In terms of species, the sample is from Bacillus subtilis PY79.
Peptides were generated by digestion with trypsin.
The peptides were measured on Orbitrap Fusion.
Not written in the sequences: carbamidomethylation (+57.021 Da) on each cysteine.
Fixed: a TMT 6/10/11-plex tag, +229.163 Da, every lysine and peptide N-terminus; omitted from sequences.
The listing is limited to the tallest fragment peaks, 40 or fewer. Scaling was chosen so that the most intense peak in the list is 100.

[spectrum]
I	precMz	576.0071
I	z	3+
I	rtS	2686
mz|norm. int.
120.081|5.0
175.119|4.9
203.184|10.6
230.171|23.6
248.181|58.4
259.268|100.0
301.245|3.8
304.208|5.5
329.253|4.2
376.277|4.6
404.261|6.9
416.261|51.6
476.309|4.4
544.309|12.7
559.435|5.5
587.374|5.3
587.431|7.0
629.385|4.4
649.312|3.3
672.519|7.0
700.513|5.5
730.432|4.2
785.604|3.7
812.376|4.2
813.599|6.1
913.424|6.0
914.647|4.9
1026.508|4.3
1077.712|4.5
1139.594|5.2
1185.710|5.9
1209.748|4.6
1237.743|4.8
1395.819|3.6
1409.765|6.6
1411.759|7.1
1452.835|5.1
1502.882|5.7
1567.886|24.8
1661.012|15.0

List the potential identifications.
  KILTYCTGGVR (99%)

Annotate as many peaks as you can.
230.17 [tag ion] | 672.52 [a2] | 587.43 [b1] | 813.60 [b3] | 913.42 [y8] | 700.51 [b2] | 559.44 [a1] | 1139.59 [y10] | 1452.84 [b9] | 175.12 [y1] | 914.65 [b4] | 1237.74 [b6] | 1209.75 [a6] | 1077.71 [b5] | 1026.51 [y9] | 812.38 [y7] | 785.60 [a3] | 1395.82 [b8] | 649.31 [y6]

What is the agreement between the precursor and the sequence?
That is an error of -1.1 ppm, since the calculated m/z is 576.0077.